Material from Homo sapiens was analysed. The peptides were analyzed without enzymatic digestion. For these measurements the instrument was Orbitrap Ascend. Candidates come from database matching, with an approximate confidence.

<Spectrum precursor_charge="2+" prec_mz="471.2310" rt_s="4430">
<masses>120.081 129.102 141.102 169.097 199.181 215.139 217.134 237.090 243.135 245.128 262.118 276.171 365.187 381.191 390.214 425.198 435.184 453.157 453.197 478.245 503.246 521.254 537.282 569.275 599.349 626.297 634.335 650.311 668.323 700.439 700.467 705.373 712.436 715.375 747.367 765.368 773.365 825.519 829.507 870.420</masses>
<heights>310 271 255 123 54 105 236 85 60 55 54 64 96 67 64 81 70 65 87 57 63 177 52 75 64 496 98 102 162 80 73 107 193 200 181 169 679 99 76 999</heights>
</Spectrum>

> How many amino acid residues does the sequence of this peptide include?
9 residues long.

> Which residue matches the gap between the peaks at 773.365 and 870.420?
The difference is 97.055, which corresponds to proline (P), residue mass 97.053.

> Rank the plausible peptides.
1) APFGGFKMS	99%

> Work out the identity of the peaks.
237.090: y2 +MS; 365.187: y3 +K; 569.275: y5 +GF; 626.297: y6 +G; 773.365: y7 +F; 870.420: y8 +P; 169.097: b2 +AP; 705.373: b7; 141.102: a2; 217.134: int PF-CO; 245.128: int PF; 262.118: int FGG; 276.171: int FK; 390.214: int GGFK; 634.335: int PFGGFK; 120.081: immonium F

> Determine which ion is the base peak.
m/z 870.420 is due to y8, that is, the last 8 residues (PFGGFKMS), charge 1+.

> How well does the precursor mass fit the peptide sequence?
Computed m/z 471.2311, giving -0.2 ppm error.

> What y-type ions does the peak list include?
y2, y3, y5, y6, y7 and y8.